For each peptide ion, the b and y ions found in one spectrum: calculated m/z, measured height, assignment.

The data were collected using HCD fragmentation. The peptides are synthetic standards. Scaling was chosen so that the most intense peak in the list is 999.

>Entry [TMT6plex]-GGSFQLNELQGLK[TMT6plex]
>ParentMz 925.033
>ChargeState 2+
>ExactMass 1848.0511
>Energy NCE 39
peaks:
287.192/200 [b1]
344.213/180 [b2]
376.276/999 [y1]
431.245/400 [b3]
489.360/250 [y2]
546.381/849 [y3]
578.314/460 [b4]
674.440/430 [y4]
706.372/999 [b5]
787.524/330 [y5]
819.456/430 [b6]
933.499/370 [b7]
1030.609/250 [y7]
1062.542/579 [b8]
1143.693/170 [y8]
1175.626/270 [b9]
1271.752/50 [y9]
1303.684/200 [b10]
1360.706/150 [b11]
1418.820/30 [y10]
1473.790/70 [b12]
1505.853/20 [y11]
END

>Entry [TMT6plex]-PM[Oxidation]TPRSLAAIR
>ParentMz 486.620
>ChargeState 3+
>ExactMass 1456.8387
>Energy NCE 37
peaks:
175.119/999 [y1]
288.203/40 [y2]
327.223/10 [b1]
359.240/110 [y3]
393.751/10 [y7²⁺]
414.734/40 [b5²⁺]
430.277/380 [y4]
442.277/809 [y8²⁺]
474.258/90 [b2]
492.801/120 [y9²⁺]
514.792/30 [b7²⁺]
543.361/180 [y5]
550.310/160 [b8²⁺]
566.319/20 [y10²⁺]
575.306/110 [b3]
585.829/310 [b9²⁺]
630.393/440 [y6]
642.371/70 [b10²⁺]
1170.650/20 [b9]
END

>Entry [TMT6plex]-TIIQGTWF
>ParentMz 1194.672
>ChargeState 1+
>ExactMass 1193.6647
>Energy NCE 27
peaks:
331.218/200 [b1]
444.302/579 [b2]
557.386/889 [b3]
685.445/919 [b4]
742.466/380 [b5]
751.377/40 [y6]
843.514/999 [b6]
1029.593/599 [b7]
END

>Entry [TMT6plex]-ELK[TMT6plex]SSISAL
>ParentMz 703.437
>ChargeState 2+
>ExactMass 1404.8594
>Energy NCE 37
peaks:
132.102/60 [y1]
203.139/60 [y2]
290.171/30 [y3]
359.213/340 [b1]
458.797/180 [b4²⁺]
472.297/130 [b2]
502.313/999 [b5²⁺]
558.855/589 [b6²⁺]
602.371/919 [b7²⁺]
637.890/340 [b8²⁺]
829.555/20 [b3]
916.587/30 [b4]
934.577/80 [y7]
1003.619/50 [b5]
1047.661/90 [y8]
1203.735/10 [b7]
END

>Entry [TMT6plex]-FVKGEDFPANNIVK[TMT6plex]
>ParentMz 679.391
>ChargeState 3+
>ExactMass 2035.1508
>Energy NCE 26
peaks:
376.276/430 [y1]
453.250/60 [b6²⁺]
475.344/999 [y2]
492.806/360 [y7²⁺]
526.784/80 [b7²⁺]
566.340/90 [y8²⁺]
575.311/60 [b8²⁺]
588.428/250 [y3]
604.402/50 [b3]
610.829/70 [b9²⁺]
667.851/110 [b10²⁺]
702.471/160 [y4]
724.872/200 [b11²⁺]
781.414/140 [b12²⁺]
790.466/50 [b5]
816.514/130 [y5]
887.551/70 [y6]
905.493/110 [b6]
984.604/110 [y7]
1052.561/240 [b7]
1220.651/30 [b9]
END

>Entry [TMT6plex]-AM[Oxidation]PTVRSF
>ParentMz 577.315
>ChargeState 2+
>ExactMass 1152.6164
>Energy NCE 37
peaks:
166.086/290 [y1]
253.118/320 [y2]
301.207/879 [b1]
409.219/80 [y3]
448.243/330 [b2]
451.260/130 [b6²⁺]
494.776/50 [b7²⁺]
508.288/280 [y4]
609.336/80 [y5]
646.343/210 [b4]
706.388/999 [y6]
745.412/130 [b5]
853.424/70 [y7]
END

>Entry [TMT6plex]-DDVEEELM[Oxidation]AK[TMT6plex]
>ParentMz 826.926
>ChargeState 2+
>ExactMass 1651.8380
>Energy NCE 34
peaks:
345.197/400 [b1]
376.276/549 [y1]
447.313/360 [y2]
460.224/999 [b2]
559.292/260 [b3]
594.348/70 [y3]
688.335/330 [b4]
707.432/60 [y4]
817.378/290 [b5]
836.475/40 [y5]
946.420/500 [b6]
965.518/40 [y6]
1059.504/290 [b7]
1094.560/40 [y7]
1193.629/40 [y8]
1206.540/50 [b8]
END

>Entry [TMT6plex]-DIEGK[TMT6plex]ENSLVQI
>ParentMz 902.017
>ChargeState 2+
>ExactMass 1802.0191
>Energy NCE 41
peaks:
132.102/20 [y1]
260.160/30 [y2]
345.197/689 [b1]
458.281/180 [b2]
565.827/190 [b6²⁺]
587.324/280 [b3]
608.859/150 [y9²⁺]
622.848/569 [b7²⁺]
644.345/120 [b4]
666.364/999 [b8²⁺]
722.906/420 [b9²⁺]
772.440/160 [b10²⁺]
836.470/40 [b11²⁺]
1001.603/40 [b5]
1244.689/40 [b7]
END